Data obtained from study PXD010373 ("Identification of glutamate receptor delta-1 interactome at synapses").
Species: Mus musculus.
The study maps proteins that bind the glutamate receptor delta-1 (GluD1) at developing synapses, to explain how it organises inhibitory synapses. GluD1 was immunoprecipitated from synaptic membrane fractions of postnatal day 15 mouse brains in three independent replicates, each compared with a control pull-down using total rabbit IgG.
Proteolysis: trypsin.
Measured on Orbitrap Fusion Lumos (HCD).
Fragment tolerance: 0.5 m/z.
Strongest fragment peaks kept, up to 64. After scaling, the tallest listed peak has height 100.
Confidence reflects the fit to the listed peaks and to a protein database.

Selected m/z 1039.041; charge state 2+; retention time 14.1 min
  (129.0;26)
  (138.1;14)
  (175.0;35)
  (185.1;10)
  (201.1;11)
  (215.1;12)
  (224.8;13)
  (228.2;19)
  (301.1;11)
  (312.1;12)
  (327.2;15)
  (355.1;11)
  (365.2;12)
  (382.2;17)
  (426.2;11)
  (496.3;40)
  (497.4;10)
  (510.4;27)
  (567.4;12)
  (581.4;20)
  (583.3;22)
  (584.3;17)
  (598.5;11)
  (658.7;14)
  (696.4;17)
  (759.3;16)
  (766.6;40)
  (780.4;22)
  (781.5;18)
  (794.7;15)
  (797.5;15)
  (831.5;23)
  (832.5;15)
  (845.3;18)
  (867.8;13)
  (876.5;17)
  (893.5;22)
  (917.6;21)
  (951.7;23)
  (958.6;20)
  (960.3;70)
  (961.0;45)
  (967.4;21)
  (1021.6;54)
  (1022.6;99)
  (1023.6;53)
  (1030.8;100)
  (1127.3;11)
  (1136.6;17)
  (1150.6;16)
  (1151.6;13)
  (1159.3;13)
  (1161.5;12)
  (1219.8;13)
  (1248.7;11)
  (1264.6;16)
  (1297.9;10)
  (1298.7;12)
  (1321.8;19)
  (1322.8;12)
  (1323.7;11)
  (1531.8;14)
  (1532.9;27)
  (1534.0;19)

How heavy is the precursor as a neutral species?
First m/z − 1.00728, then × 2: 2076.067 Da.

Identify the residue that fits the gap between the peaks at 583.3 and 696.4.
The residue mass of leucine or isoleucine (L/I) is 113.1, which matches the gap of 113.1.

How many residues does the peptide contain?
20 amino acid residues.

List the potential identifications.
{"ASSVNSPLGNKPQTLSPSHR": "confident"}

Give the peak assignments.
1022.6	y9
960.3	y18^2
1023.6	y9 isotope
766.6	y14^2
496.3	y4
175.0	y1
583.3	y5
780.4	y7-NH3
1321.8	y12
228.2	b3-H2O
696.4	y6
382.2	y3-NH3
1264.6	y11
1150.6	y10
797.5	y7
327.2	b4-H2O
1531.8	y14
1151.6	y10 isotope
1322.8	y12 isotope
312.1	y2
497.4	y4 isotope

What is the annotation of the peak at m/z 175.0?
The peak at m/z 175.0 is y1: the last residue (R), charge 1+.